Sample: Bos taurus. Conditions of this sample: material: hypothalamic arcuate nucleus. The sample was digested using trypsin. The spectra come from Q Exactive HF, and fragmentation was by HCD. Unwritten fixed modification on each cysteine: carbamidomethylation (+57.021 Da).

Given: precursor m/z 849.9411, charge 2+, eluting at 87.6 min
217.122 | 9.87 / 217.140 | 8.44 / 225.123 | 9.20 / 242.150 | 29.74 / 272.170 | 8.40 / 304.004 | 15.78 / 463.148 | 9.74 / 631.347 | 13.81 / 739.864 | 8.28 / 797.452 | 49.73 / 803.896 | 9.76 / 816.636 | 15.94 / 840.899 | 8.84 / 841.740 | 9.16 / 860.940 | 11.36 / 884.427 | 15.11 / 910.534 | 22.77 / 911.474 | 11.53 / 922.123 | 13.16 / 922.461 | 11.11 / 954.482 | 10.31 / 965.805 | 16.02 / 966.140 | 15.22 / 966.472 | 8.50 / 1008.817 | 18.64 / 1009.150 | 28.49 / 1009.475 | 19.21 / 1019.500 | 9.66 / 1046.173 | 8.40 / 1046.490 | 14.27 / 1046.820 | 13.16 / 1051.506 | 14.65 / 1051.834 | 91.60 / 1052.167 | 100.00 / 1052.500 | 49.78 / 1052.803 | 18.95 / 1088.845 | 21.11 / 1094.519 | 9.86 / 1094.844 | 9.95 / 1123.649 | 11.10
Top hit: DM[Oxidation]EALNVLPPDVLTR
ID confidence: 0.90
PTMs: oxidation on M2 | Chemical formula: C73H123N19O25S | Matched intensity: 14% | Backbone bonds with an ion: 4 of 14 | Source protein: Cysteine--tRNA ligase, cytoplasmic (CARS1, A0AAF6DLF4) | Residues: 321-335 | Protein's organism: Bos taurus | Precursor neutral mass: 1697.868 Da
Ions assigned: {"y7": 797.45, "y8 +L": 910.53, "y10 +NV": 1123.65, "b4": 463.15, "b8-H2O": 884.43}